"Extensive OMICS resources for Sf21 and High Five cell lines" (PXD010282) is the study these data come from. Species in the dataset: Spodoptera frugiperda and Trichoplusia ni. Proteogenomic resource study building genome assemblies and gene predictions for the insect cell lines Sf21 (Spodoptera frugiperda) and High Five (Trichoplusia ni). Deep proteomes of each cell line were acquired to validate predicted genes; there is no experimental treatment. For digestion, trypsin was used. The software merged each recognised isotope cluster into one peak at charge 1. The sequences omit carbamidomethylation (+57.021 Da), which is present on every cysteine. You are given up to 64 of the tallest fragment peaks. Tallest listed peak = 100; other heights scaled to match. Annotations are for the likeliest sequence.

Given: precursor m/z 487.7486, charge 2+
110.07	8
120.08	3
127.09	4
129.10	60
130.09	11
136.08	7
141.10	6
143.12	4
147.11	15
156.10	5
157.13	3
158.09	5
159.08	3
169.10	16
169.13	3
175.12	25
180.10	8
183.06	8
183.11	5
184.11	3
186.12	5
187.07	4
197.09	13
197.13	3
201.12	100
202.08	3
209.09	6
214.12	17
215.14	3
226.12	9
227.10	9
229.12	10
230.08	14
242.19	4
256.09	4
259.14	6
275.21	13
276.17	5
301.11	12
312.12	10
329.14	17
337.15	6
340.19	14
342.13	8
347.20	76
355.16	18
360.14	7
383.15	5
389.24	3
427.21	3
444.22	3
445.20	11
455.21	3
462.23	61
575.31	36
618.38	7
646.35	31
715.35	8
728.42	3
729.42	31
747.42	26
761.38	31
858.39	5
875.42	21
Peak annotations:
ion	m/z
y1-NH3+	158.09
DA-CO internal	159.08
y1+	175.12
a2+	186.12
DA internal	187.07
b2-NH3+	197.09
LN[+0.9840]-CO internal	201.12
ND-CO internal	202.08
b2+	214.12
LN[+0.9840] internal	229.12
ND internal	230.08
y2-NH3+	259.14
y2+	276.17
NDA internal	301.11
b3-NH3+	312.12
b3+	329.14
y3+	347.20
b4-NH3+	383.15
y4-H2O+	444.22
y4-NH3+	445.20
y4+	462.23
y5+	575.31
y6+	646.35
y7+	761.38
y8-NH3+	858.39
y8+	875.42
Putative IDs:
- VNDALN[+0.9840]ATR - confident
Formula: C39H67N13O16
Calculated mass: 973.4829 Da
Backbone bonds with an ion: 8 of 8
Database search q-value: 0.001